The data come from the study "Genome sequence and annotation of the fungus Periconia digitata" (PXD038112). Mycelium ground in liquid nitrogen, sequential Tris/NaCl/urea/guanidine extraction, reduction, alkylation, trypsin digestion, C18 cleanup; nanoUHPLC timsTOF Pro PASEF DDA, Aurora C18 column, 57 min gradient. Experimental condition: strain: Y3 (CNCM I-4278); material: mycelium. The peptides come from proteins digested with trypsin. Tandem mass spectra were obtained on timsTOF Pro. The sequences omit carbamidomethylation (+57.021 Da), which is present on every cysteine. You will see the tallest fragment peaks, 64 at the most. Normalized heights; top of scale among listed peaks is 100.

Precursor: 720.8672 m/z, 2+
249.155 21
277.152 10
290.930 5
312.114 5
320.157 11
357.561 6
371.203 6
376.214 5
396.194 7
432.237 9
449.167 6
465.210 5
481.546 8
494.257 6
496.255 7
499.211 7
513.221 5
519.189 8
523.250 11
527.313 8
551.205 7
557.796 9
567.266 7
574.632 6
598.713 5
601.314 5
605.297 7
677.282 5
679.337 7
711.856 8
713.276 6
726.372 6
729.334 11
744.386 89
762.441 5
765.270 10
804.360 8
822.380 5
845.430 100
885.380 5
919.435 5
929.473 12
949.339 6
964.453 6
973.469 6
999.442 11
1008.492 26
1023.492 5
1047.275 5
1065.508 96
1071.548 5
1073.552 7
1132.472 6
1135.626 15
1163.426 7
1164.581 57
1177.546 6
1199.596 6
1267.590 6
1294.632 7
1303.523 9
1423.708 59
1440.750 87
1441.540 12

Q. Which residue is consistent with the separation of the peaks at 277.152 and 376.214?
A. The spacing comes out at 99.062. That corresponds to valine (V), residue mass 99.068.

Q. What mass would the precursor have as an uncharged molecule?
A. It comes to 1439.720 Da, via (m/z − 1.00728) × 2.

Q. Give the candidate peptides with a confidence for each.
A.
* YIVGYTPSQADVK (confidence 99%)

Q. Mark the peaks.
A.
432.237 → y4
744.386 → y7
845.430 → y8
1008.492 → y9
1065.508 → y10
1164.581 → y11
277.152 → b2
376.214 → b3
1294.632 → b12
726.372 → y7-H2O
679.337 → b6-H2O
1177.546 → b11-H2O
249.155 → a2
711.856 → precursor-H2O 2+
320.157 → internal VGY
499.211 → internal PSQAD

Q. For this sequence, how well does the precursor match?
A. By calculation the m/z is 720.8721, which means an error of -6.8 ppm.